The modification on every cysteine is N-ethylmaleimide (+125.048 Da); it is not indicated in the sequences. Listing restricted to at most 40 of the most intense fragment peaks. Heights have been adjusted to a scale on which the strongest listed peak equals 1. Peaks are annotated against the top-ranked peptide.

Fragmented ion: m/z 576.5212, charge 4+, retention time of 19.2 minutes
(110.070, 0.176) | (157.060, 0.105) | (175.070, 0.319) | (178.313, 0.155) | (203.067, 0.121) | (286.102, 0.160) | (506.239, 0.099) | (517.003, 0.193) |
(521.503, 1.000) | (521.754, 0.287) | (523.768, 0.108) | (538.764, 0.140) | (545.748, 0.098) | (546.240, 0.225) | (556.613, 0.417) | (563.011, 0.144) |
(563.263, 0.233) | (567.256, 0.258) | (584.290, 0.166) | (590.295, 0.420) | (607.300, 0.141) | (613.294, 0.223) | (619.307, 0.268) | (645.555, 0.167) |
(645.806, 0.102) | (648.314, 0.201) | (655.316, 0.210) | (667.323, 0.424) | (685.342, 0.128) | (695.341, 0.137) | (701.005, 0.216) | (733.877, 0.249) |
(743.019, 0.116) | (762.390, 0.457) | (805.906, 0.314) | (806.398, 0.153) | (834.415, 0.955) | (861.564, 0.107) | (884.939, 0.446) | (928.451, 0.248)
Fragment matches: y8++ = 523.77; y11++ = 685.34; y12++ = 733.88; y13++ = 762.39; y14++ = 805.91; y15++ = 834.42; y15+++ = 556.61; y16++ = 884.94; y16+++ = 590.30; y17++ = 928.45; y17+++ = 619.31; y18+++ = 648.31; y19+++ = 667.32; y20+++ = 701.01; b2 = 203.07; b3-H2O = 286.10; a2 = 175.07; immonium H = 110.07
What it could be:
* DSTGSSTGSGPSHVTHYRDQVK (99%)
Elemental formula: C94H147N31O37 | Theoretical neutral mass: 2302.0574 Da | Precursor error: -0.7 ppm | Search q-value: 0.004 | Protein match: non-specific serine/threonine protein kinase (FGENESH: predicted gene_1.596, A0A0K3C8B4) | Residues: 1084-1105 | Stretches of unproven order: D1-S2, S12-V14, T15-K22

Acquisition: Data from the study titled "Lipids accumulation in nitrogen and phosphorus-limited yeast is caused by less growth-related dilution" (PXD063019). The study covers Yarrowia lipolytica and Rhodotorula toruloides. Conditions of this sample: strain: IFO0880; material: cells; method: label-free data-dependent acquisition, Orbitrap Fusion Lumos. Peptides were generated by digestion with trypsin. Fragmented using HCD.